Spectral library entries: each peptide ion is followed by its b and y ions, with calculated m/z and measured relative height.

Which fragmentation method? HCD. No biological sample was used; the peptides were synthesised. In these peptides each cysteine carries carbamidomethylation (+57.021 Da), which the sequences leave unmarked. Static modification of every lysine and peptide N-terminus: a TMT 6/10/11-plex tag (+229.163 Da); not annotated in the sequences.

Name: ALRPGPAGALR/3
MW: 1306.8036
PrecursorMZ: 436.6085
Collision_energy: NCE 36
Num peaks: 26
175.119 100 y_1
285.700 42 b_3++
288.203 4 y_2
292.679 33 y_6++
301.207 37 b_1
321.190 2 y_7++
334.226 1 b_4++
359.240 3 y_3
362.737 9 b_5++
369.716 16 y_8++
411.263 1 b_6++
414.291 31 b_2
416.262 35 y_4
446.782 4 b_7++
447.767 3 y_9++
475.293 35 b_8++
487.299 35 y_5
504.309 9 y_10++
510.811 58 b_9++
567.353 21 b_10++
570.393 2 b_3
584.352 36 y_6
641.373 30 y_7
738.426 56 y_8
949.578 5 b_8
1020.615 5 b_9

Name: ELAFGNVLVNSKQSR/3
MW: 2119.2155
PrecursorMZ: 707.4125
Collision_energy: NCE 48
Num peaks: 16
175.119 33 y_1
262.151 9 y_2
359.213 100 b_1
472.297 64 b_2
543.334 94 b_3
687.407 3 y_10++
690.402 24 b_4
747.424 37 b_5
834.500 9 y_5
861.467 46 b_6
948.542 8 y_6
960.535 8 b_7
1047.611 10 y_7
1073.619 3 b_8
1160.695 6 y_8
1430.828 2 y_11

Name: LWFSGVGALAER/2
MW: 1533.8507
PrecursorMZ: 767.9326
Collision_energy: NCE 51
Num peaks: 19
175.119 91 y_1
304.162 7 y_2
343.254 100 b_1
375.199 7 y_3
488.283 5 y_4
529.334 44 b_2
559.320 3 y_5
616.341 5 y_6
676.402 19 b_3
715.410 2 y_7
763.434 17 b_4
772.431 4 y_8
820.456 38 b_5
859.463 4 y_9
919.524 6 b_6
976.545 11 b_7
1006.532 3 y_10
1047.583 2 b_8
1192.611 1 y_11

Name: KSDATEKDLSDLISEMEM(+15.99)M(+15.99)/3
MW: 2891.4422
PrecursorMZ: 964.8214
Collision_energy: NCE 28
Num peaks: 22
166.053 44 y_1
294.218 4 b_1++
313.089 79 y_2
395.247 32 b_3++
442.131 20 y_3
545.811 4 b_6++
573.172 30 y_4
587.428 5 b_1
724.440 6 b_7++
781.953 40 b_8++
789.246 24 y_6
789.487 6 b_3
838.495 13 b_9++
882.011 25 b_10++
939.525 65 b_11++
996.067 42 b_12++
1052.609 100 b_13++
1096.125 23 b_14++
1160.646 75 b_15++
1226.166 52 b_16++
1290.688 81 b_17++
1364.205 10 b_18++

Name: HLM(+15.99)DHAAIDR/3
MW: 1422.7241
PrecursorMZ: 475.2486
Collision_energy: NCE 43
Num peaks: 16
175.119 90 y_1
184.118 5 b_1++
240.660 3 b_2++
290.146 8 y_2
341.685 10 y_6++
367.229 100 b_1
371.691 6 b_4++
403.230 13 y_3
440.221 5 b_5++
474.267 62 y_4
480.313 38 b_2
545.304 74 y_5
627.349 5 b_3
682.363 19 y_6
742.376 7 b_4
797.390 6 y_7

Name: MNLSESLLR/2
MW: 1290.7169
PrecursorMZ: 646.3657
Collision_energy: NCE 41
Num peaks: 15
175.119 100 y_1
288.203 9 y_2
361.211 27 b_1
401.287 6 y_3
475.254 42 b_2
488.319 38 y_4
588.338 34 b_3
617.362 5 y_5
675.370 29 b_4
704.394 14 y_6
804.412 50 b_5
817.478 10 y_7
891.444 61 b_6
931.521 21 y_8
1004.528 12 b_7

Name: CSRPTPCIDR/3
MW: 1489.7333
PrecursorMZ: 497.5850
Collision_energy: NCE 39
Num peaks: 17
175.119 100 y_1
290.146 3 y_2
317.171 31 b_3++
330.660 13 y_5++
390.201 16 b_1
403.230 4 y_3
416.221 17 b_5++
477.233 15 b_2
544.763 26 b_7++
551.277 7 y_9++
563.261 10 y_4
601.305 7 b_8++
633.334 3 b_3
658.818 53 b_9++
660.313 50 y_5
761.361 5 y_6
858.414 24 y_7

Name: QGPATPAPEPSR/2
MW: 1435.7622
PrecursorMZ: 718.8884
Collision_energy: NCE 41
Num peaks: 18
175.119 46 y_1
262.151 4 y_2
358.229 87 b_1
359.204 100 y_3
415.250 45 b_2
488.246 2 y_4
512.303 4 b_3
583.340 37 b_4
585.299 23 y_5
684.388 55 b_5
753.389 42 y_7
781.441 3 b_6
852.478 26 b_7
854.437 8 y_8
925.474 4 y_9
1022.527 17 y_10
1078.573 10 b_9
1079.548 39 y_11

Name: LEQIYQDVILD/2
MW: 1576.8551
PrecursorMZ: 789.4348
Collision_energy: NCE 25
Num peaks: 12
247.129 40 y_2
343.254 4 b_1
360.213 15 y_3
472.297 4 b_2
600.355 13 b_3
702.367 2 y_6
713.440 100 b_4
876.503 64 b_5
1004.561 23 b_6
1119.588 87 b_7
1218.657 87 b_8
1331.741 34 b_9